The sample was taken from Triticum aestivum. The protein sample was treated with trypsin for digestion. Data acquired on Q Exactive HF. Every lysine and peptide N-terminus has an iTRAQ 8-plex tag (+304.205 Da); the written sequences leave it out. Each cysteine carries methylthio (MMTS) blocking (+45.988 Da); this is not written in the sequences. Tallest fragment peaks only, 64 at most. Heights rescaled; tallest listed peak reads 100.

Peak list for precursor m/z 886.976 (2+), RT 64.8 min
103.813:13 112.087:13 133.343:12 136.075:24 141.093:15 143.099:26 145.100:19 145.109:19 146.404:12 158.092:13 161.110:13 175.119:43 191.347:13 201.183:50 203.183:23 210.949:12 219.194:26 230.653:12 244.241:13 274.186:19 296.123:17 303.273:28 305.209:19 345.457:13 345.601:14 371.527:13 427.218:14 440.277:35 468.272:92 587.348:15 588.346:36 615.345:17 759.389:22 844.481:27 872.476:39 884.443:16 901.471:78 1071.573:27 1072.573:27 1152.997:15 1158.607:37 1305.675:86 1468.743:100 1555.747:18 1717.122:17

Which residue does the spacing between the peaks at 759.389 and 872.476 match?
Here the gap is 113.087, a match for leucine or isoleucine (L/I) with its residue mass of 113.084.

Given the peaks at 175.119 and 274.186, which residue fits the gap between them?
It works out to 99.067, which fits valine (V) (residue mass 99.068).

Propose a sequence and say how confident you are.
1) YFSGLPSELSNVR (confidence 99%)

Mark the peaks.
175.119 is y1; 274.186 is y2; 588.346 is y5; 901.471 is y8; 1071.573 is y10; 1158.607 is y11; 1305.675 is y12; 468.272 is b1; 615.345 is b2; 759.389 is b4; 872.476 is b5; 158.092 is y1-NH3; 884.443 is y8-NH3; 440.277 is a1; 587.348 is a2; 844.481 is a5; 427.218 is internal LPSE; 112.087 is immonium R-NH3; 136.075 is immonium Y; 305.209 is whole tag; 1072.573 is y10 13C